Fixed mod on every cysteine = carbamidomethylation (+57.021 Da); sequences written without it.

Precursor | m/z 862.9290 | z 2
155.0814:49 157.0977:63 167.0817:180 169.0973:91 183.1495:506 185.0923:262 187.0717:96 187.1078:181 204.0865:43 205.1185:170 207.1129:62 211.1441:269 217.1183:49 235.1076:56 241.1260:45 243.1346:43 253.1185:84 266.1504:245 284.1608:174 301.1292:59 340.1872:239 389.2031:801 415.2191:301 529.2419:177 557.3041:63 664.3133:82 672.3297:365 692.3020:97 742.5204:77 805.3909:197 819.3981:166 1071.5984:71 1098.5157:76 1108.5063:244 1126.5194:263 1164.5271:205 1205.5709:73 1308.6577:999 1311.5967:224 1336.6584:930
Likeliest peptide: RASLEDFYGSPIPSVS (90%)
Modifications: none
Explained intensity: 57%
Backbone bonds with an ion: 6 of 15
From protein: Adhesion G protein-coupled receptor E5 (Adgre5, Q9Z0M6)
Neutral mass: 1723.843 Da
Stretches of unproven order: R1-E5, Y8-S10, P11-I12, P13-S14, V15-S16
Peak identities:
155.0814 49 none
157.0977 63 none
167.0817 180 none
169.0973 91 none
183.1495 506 none
185.0923 262 none
187.0717 96 none
187.1078 181 y2-H2O
204.0865 43 none
205.1185 170 y2
207.1129 62 none
211.1441 269 none
217.1183 49 none
235.1076 56 none
241.1260 45 none
243.1346 43 none
253.1185 84 none
266.1504 245 int PSV-H2O
284.1608 174 int PSV
301.1292 59 none
340.1872 239 none
389.2031 801 y4
415.2191 301 none
529.2419 177 none
557.3041 63 b5
664.3133 82 none
672.3297 365 b6
692.3020 97 none
742.5204 77 none
805.3909 197 none
819.3981 166 b7
1071.5984 71 none
1098.5157 76 a10
1108.5063 244 b10-H2O
1126.5194 263 b10
1164.5271 205 none
1205.5709 73 b11-H2O
1308.6577 999 a12
1311.5967 224 none
1336.6584 930 b12

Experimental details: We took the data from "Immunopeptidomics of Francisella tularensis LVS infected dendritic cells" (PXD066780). Measurement was carried out with no protease digestion. The instrument in this experiment was Q Exactive.